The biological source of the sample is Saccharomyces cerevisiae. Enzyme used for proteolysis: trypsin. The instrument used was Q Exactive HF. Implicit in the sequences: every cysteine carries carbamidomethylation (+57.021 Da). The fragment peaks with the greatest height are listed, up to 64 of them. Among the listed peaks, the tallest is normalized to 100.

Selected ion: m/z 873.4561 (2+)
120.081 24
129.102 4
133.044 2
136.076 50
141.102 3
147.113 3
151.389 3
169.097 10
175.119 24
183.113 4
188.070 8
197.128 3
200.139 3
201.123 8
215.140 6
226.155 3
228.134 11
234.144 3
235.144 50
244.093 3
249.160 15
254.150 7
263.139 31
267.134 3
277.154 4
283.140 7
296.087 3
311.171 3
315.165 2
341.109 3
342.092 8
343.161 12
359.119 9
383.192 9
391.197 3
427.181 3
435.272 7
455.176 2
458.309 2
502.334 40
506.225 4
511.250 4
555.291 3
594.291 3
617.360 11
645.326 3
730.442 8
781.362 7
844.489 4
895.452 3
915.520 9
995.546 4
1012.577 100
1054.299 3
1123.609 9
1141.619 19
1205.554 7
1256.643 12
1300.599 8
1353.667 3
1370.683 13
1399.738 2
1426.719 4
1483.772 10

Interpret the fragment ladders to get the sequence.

Precursor record: m/z 873.4561 | charge 2+ | neutral mass 1744.898 Da.

The y series goes from the C-terminus, and its starting value is water plus a proton (19.018):
y1 175.119: +156.101 = R
y? 502.334: +327.215 = a gap (residues unknown)
y? 617.360: +115.026 = D
y? 730.442: +113.082 = L/I
y? 844.489: +114.047 = N
y? 915.520: +71.031 = A
y? 1012.577: +97.057 = P
y? 1141.619: +129.042 = E
y? 1256.643: +115.024 = D
y? 1370.683: +114.040 = N
y? 1483.772: +113.089 = L/I
The last y ion falls 262.13 short of MH+, which corresponds to a gap consistent with V + Y

Combined: [262.13]LNDEPANLD[327.215]R. These steps give only the mass of each gap. L = Leu or Ile.

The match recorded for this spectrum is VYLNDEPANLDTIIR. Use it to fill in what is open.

262.13: VY, 262.132 by calculation
327.215: TII, 327.216 by calculation
Total: 1744.900 Da calculated, 1744.898 Da from the precursor.

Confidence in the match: 99%
What each peak is: 136.08 imm Y, 141.10 PA-CO internal, 169.10 PA internal, 175.12 y1, 197.13 TI-H2O internal, 200.14 LN-CO internal, 215.14 TI internal, 228.13 LN internal, 235.14 a2, 249.16 YL-CO internal, 263.14 b2, 277.15 YL internal, 283.14 PAN internal, 341.11 NDE-H2O internal, 343.16 LND internal, 359.12 NDE internal, 391.20 YLN internal, 502.33 y4, 506.23 YLND internal, 511.25 PANLD internal, 617.36 y5, 730.44 y6, 844.49 y7, 915.52 y8, 995.55 y9-NH3, 1012.58 y9, 1123.61 y10-H2O, 1141.62 y10, 1256.64 y11, 1353.67 y12-NH3, 1370.68 y12, 1483.77 y13